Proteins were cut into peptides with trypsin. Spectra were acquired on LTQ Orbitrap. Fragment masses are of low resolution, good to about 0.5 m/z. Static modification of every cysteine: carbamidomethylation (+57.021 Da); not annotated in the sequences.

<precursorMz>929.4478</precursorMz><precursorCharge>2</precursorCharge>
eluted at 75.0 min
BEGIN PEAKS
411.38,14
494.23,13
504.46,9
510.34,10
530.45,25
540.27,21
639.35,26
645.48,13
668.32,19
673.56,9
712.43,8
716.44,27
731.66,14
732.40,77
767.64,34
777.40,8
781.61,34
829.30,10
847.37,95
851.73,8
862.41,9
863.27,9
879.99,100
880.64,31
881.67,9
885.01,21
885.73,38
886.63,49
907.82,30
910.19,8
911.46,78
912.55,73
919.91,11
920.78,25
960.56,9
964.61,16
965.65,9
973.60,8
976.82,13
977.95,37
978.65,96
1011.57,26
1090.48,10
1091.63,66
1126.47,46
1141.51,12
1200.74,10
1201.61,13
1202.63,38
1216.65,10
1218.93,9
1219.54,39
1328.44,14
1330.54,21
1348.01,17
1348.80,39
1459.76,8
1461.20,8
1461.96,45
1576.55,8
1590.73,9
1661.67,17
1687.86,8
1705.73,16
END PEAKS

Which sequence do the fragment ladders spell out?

The precursor at m/z 929.4478, charge 2+, has a neutral mass of 1856.881 Da.

From the C-terminus, the y series, with water plus one proton (19.018) as its origin:
y(n) 530.45: +511.43 = unidentified residues
y(n) 645.48: +115.03 = D
y(n) 732.40: +86.92 = S
y(n) 847.37: +114.97 = D
y(n) 978.65: +131.28 = M
y(n) 1091.63: +112.98 = L/I
y(n) 1219.54: +127.91 = K/Q
y(n) 1348.80: +129.26 = E
y(n) 1461.96: +113.16 = L/I
y(n) 1590.73: +128.77 = E
y(n) 1661.67: +70.94 = A
The gap from the last y ion to the whole peptide (MH+) is 196.22, which corresponds to perhaps P + V (order unknown)

b fragments, read from the N-terminus, starting with one proton (1.007):
b(n) 510.34: +509.33 = unidentified residues
b(n) 639.35: +129.01 = E
b(n) 767.64: +128.29 = K/Q
b(n) 880.64: +113.00 = L/I
b(n) 1011.57: +130.93 = M
b(n) 1126.47: +114.90 = D
b(n) 1705.73: +579.26 = unidentified residues
From the last b ion up to MH+ less water: 134.15 = unidentified residues

Given the precursor mass, the b ion at 1705.73 and the y ion at 530.45 break bonds that are 377.28 apart: unidentified residues

The steps fix (196.22 Da)AELE(K/Q)LMDSD(377.28 Da)(134.15 Da), where a mass stands for residues that they leave open. Leu and Ile weigh the same, so both are written L.

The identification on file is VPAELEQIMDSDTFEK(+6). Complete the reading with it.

VP accounts for the 196.22 gap (calc. 196.121).
TFE accounts for the 377.28 gap (calc. 377.159).
K(+6) accounts for the 134.15 gap (calc. 134.115).
Calculated mass 1856.881 Da; observed 1856.881 Da.

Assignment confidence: firm, 99%
Assignments:
- y15^2+, 879.99
- y8, 978.65
- y7, 847.37
- y6, 732.40
- y9, 1091.63
- b10, 1126.47
- y12, 1461.96
- y11, 1348.80
- y10, 1219.54
- b7, 767.64
- b8, 880.64
- b6, 639.35
- b9, 1011.57
- p-18^2+, 920.78
- y4, 530.45
- y14, 1661.67
- b15, 1705.73
- y12^2+, 731.66
- y3-18, 411.38
- y5, 645.48
- y10-18, 1201.61
- b5, 510.34
- y8-18, 960.56
- b8 isotope, 881.67
- y13, 1590.73
- b8-18, 862.41
- b15-18, 1687.86